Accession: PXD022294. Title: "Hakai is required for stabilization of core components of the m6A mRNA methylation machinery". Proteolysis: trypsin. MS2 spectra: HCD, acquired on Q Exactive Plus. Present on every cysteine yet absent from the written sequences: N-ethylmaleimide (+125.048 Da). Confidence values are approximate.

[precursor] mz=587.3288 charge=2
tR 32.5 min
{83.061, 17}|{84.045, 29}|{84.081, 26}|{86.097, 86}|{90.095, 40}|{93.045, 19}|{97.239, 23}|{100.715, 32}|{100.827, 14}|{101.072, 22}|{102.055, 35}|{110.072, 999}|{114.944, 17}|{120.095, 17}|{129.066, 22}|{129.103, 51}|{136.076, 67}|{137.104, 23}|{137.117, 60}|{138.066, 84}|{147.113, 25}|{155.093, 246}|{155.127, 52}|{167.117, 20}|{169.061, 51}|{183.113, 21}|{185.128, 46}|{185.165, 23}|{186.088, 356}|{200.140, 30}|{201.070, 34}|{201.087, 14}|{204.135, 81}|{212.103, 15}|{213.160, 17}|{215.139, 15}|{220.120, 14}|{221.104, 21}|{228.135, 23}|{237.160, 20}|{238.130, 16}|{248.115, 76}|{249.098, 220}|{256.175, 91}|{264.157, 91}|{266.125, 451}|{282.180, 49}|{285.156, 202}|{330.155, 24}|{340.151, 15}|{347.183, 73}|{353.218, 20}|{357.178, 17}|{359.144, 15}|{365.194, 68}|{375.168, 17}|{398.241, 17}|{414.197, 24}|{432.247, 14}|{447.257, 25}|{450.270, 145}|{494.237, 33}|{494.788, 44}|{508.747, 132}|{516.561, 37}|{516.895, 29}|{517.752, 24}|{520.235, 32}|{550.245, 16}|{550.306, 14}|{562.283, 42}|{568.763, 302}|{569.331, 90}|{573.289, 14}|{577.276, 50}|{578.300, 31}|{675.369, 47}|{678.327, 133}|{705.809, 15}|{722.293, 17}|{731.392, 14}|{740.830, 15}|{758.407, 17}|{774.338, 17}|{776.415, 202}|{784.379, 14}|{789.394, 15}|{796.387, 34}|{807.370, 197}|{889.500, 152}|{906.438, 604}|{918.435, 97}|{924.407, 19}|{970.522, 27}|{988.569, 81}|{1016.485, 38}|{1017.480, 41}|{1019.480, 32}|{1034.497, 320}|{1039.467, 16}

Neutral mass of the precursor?
1172.643 Da [(m/z − 1.00728) × 2].

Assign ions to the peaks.
147.113 -> y1; 204.135 -> y2; 447.257 -> y4; 562.283 -> y5; 675.369 -> y6; 776.415 -> y7; 889.500 -> y8; 988.569 -> y9; 494.788 -> y9^2+; 186.088 -> b2; 285.156 -> b3; 398.241 -> b4; 970.522 -> b9; 129.103 -> y1-18; 758.407 -> y7-18; 550.306 -> y10-17^2+; 169.061 -> b2-17; 84.045 -> imm(Q-17); 84.081 -> imm(K-17); 86.097 -> imm(L/I); 101.072 -> imm(Q)

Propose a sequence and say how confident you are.
* GQVITIDKDGK (99%)

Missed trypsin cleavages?
Yes, 1: after K8.

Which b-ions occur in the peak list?
b2, b3, b4 and b9.

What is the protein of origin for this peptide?
Succinate dehydrogenase [ubiquinone] flavoprotein subunit, mitochondrial (SdhA, Q94523), residues 416 to 426.